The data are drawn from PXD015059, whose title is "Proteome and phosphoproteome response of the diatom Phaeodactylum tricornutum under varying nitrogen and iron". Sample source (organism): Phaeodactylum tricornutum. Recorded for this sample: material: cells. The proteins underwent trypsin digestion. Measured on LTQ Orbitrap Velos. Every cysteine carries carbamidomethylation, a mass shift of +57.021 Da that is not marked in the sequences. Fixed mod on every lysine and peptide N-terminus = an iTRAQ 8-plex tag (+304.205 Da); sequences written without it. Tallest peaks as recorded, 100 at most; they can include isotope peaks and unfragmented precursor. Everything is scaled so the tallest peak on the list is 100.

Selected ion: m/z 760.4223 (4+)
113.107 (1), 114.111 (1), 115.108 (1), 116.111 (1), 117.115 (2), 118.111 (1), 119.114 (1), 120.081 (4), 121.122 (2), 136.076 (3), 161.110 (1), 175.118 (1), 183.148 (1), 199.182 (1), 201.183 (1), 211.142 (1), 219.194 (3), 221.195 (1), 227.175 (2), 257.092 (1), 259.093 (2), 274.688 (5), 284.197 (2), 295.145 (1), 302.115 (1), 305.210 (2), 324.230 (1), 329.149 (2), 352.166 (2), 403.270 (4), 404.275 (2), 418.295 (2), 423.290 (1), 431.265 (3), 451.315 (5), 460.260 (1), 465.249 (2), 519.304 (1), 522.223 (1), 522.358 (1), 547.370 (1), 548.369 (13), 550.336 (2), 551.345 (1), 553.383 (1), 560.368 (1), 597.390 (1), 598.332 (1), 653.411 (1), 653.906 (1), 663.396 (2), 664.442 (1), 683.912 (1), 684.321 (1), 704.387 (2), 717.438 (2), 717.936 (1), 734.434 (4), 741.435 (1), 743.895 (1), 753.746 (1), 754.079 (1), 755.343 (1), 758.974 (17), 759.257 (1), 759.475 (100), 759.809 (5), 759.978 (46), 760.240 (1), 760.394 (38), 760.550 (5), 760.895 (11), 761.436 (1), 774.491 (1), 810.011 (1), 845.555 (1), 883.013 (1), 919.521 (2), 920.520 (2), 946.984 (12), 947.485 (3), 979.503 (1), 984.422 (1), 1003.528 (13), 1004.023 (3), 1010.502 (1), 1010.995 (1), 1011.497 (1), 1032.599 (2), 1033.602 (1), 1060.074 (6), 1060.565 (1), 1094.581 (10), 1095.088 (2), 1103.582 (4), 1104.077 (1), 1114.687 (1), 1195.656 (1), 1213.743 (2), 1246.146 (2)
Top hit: FLVQQ[Deamidated]GCIRPLCDLLSVADPK (confidence 45%) / FLVQ[Deamidated]QGCIRPLCDLLSVADPK (confidence 45%)
Too few site-determining ions to place the modification firmly.
Organism: Phaeodactylum tricornutum
Precursor neutral mass: 3037.660 Da
Ion assignments (best match):
tag reporter 113.107
tag reporter 114.111
tag reporter 115.108
tag reporter 116.111
tag reporter 117.115
tag reporter 118.111
tag reporter 119.114
tag reporter 121.122
internal PL-CO 183.148
internal LL-CO 199.182
internal PL 211.142
internal LL 227.175
y2++ 274.688
cleaved tag 305.210
y1 451.315
y2 548.369
y3 663.396
b9++ 704.387
y4 734.434
b13++ 946.984
b13++ isotope 947.485
b14++ 1003.528
b14++ isotope 1004.023
b15++ 1060.074
b16-H2O++ 1094.581
b16-H2O++ isotope 1095.088
b16++ 1103.582
b16++ isotope 1104.077
b19++ 1246.146